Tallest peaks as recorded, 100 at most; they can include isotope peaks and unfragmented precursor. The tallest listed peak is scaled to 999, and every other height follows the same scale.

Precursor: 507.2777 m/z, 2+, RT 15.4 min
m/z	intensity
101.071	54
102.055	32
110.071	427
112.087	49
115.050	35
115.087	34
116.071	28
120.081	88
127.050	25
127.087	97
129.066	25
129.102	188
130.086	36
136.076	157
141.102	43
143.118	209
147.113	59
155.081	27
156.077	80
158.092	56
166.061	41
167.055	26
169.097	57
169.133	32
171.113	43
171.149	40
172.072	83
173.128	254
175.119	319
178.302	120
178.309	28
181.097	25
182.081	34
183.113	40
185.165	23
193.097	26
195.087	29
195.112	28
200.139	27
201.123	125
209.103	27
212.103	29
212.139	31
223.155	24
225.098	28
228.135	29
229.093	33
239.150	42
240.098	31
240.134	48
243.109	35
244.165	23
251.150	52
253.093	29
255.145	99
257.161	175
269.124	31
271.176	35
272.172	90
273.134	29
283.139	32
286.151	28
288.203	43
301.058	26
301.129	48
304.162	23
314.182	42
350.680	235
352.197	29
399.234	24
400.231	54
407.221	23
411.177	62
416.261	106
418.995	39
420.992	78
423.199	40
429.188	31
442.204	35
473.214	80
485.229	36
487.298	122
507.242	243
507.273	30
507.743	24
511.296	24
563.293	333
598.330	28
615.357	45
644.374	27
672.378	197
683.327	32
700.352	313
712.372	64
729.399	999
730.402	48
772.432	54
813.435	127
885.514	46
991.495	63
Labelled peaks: y1 175.119, y2 272.172, y3 400.231, y4 563.293, y5 700.352, y5 2+ 350.680, y6 813.435, y6 2+ 407.221, b2 201.123, y1-NH3 158.092, y2-NH3 255.145, y5-NH3 683.327, b2-H2O 183.113, a2 173.128, HYQ internal 429.188, immonium Q 101.071, immonium H 110.071, immonium R-NH3 112.087, immonium Y 136.076
Match: SLIHYQPR, probability 99%
Share of listed intensity explained: 35%
Bond coverage: 6 of 7
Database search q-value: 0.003
Protein: NADH dehydrogenase [ubiquinone] 1 beta subcomplex subunit 9 (O3P69_004004, A0AAW0UEG5)
Location: 72-79
Taxon: Scylla paramamosain
Precursor neutral mass: 1012.541 Da
Cleavage: one end was not made by the enzyme
Order not fixed by the main ion series: S1-L2

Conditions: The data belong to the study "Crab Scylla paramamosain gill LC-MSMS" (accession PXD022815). Sample from Scylla paramamosain. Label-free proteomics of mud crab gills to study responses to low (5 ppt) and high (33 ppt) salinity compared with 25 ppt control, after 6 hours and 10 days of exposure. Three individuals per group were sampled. The proteins were cleaved with trypsin. Acquired on Orbitrap Fusion Lumos with HCD.